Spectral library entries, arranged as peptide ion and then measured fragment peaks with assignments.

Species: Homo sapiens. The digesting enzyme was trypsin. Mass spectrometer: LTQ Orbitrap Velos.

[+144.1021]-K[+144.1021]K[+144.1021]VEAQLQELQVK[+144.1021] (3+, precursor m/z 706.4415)
> 242.150;0.080 int QL
> 289.211;0.055
> 291.215;0.529 y1
> 353.182;0.049 int LQE-H2O
> 364.215;0.056
> 364.467;0.161
> 364.717;0.188
> 371.196;0.062 int LQE
> 380.792;0.054
> 390.283;0.405 y2
> 390.737;0.204
> 391.989;0.110
> 394.793;0.055 b3++
> 458.310;0.090
> 459.312;0.317 b4++
> 480.836;0.048
> 482.223;0.052
> 493.832;0.070
> 494.830;0.211 b5++
> 495.339;0.051
> 500.333;0.083 y3-H2O
> 501.314;0.282 y7++
> 503.345;0.060
> 518.343;0.161 y3
> 543.859;0.055
> 544.358;0.065
> 544.862;0.268
> 557.858;0.378
> 558.859;1.000 b6++
> 601.404;0.152
> 614.401;0.129 y4-NH3
> 614.904;0.150
> 615.402;0.402 b7++
> 623.911;0.077
> 629.417;0.048
> 631.427;0.406 y4
> 665.438;0.055
> 678.433;0.133
> 679.430;0.512 b8++
> 699.437;0.042
> 699.773;0.084
> 700.101;0.266
> 700.768;0.439 prec-NH3+++
> 723.361;0.058
> 735.440;0.073 b9-NH3++
> 742.457;0.090 y5-H2O
> 742.953;0.153
> 743.454;0.195
> 743.951;0.526 b9++
> 760.471;0.307 y5
> 799.497;0.066
> 800.494;0.157 b10++
> 851.012;0.044 y12++
> 855.996;0.046
> 864.520;0.136 b11++
> 871.502;0.140 y6-NH3
> 888.529;0.219 y6
> 917.620;0.073 b4
> 978.597;0.078
> 986.098;0.082
> 986.613;0.044
> 987.109;0.194
> 1001.610;0.089 y7
> 1229.788;0.044 b7
Reliability: very strong

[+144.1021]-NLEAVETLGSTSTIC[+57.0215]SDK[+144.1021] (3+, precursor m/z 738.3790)
> 110.071;0.100
> 120.081;0.104
> 136.076;0.085
> 145.107;0.116
> 145.114;0.054
> 163.118;0.164
> 167.082;0.047
> 171.077;0.137
> 175.119;0.056
> 187.144;0.118 int TL-CO
> 195.076;0.097
> 213.087;0.141
> 215.139;0.064 int TL
> 228.098;0.088
> 228.182;0.052
> 240.135;0.046
> 246.156;0.073
> 259.153;0.078 b1
> 291.215;0.779 y1
> 372.238;0.044 b2
> 388.269;0.065
> 400.720;0.052
> 406.242;0.161 y2
> 429.089;0.218
> 438.287;0.082
> 440.006;0.054
> 441.720;0.052
> 442.049;0.048
> 442.237;0.276
> 443.776;0.044
> 444.264;0.682
> 444.372;0.044
> 445.812;0.109
> 446.012;0.131
> 446.209;0.082
> 451.242;0.180
> 484.781;0.084
> 493.275;0.426 y3
> 498.779;0.219
> 501.280;0.366 b3
> 507.786;0.041
> 520.246;0.096
> 520.499;0.108
> 536.295;0.090
> 544.276;0.123
> 571.320;0.041
> 572.317;0.886 b4
> 621.391;0.045
> 635.297;0.082 y4-H2O
> 636.284;0.044 y4-NH3
> 643.385;0.054
> 653.305;1.000 y4
> 671.386;0.788 b5
> 766.389;0.388 y5
> 800.429;0.598 b6
> 831.437;0.043
> 857.454;0.062
> 867.437;0.224 y6
> 883.467;0.484 b7-H2O
> 901.476;0.340 b7
> 918.449;0.089
> 954.467;0.196 y7
> 996.553;0.048 b8-H2O
> 1199.570;0.059 y10
Reliability: very strong